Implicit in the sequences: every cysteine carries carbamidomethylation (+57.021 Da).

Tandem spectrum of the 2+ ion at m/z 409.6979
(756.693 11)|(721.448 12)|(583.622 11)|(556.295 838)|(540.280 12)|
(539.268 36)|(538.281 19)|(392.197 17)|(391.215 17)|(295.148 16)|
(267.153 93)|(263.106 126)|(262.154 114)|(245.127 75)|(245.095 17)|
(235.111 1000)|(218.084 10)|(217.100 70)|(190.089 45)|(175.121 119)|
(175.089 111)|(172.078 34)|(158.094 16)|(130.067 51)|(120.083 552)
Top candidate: DFFFSR 70%
Neutral mass: 817.381 Da
Fragment assignments: [(120.083, "Imm-F"), (158.094, "y1-17"), (175.121, "y1"), (235.111, "a2"), (245.095, "b2-18"), (245.127, "y2-17"), (262.154, "y2"), (263.106, "b2"), (391.215, "y3-18"), (392.197, "y3-17"), (538.281, "y4-18"), (539.268, "y4-17"), (556.295, "y4")]

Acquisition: Sample: Homo sapiens. Proteolytic enzyme: trypsin. Which fragmentation method? HCD.